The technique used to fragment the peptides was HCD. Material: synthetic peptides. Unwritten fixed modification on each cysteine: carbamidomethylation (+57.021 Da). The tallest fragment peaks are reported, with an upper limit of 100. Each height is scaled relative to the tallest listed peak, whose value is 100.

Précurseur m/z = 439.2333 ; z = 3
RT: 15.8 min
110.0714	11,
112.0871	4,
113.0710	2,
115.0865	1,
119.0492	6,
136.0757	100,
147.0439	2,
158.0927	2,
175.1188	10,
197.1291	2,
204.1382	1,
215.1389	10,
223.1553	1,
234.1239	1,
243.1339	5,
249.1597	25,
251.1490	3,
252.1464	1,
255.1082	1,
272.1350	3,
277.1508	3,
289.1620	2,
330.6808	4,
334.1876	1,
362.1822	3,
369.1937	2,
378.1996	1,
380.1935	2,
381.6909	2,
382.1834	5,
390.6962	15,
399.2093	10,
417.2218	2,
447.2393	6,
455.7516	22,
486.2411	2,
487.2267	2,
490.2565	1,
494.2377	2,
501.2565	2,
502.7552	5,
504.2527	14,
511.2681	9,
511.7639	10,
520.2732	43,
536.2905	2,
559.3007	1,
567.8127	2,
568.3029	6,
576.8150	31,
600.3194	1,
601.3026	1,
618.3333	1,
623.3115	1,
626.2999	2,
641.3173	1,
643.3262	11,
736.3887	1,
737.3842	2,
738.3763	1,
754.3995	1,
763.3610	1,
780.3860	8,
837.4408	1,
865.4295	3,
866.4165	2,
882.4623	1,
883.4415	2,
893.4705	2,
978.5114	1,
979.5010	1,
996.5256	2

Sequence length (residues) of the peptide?
Residues: 10.

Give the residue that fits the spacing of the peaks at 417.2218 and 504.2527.
The gap is 87.0309, which matches serine (S), residue mass 87.0320.

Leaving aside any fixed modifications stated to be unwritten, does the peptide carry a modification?
No modifications to list.

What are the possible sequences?
YLELHRSQNR (secure, 99%)

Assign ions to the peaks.
ion	m/z
H immonium	110.0714
R-NH3 immonium	112.0871
Y immonium	136.0757
y1-NH3	158.0927
y1	175.1188
int. LE-CO	215.1389
int. LH-CO	223.1553
int. LE	243.1339
a2	249.1597
int. LH	251.1490
y2-NH3	272.1350
y2	289.1620
y5++	330.6808
int. ELH-H2O	362.1822
a3	378.1996
int. ELH	380.1935
y6-NH3++	390.6962
y6++	399.2093
y3	417.2218
y7-NH3++	447.2393
y7++	455.7516
y4-H2O	486.2411
y4-NH3	487.2267
y4	504.2527
y8-H2O++	511.2681
y8-NH3++	511.7639
y8++	520.2732
int. ELHR	536.2905
y9-H2O++	567.8127
y9-NH3++	568.3029
y9++	576.8150
y5-NH3	643.3262
y6-NH3	780.3860
y7-NH3	893.4705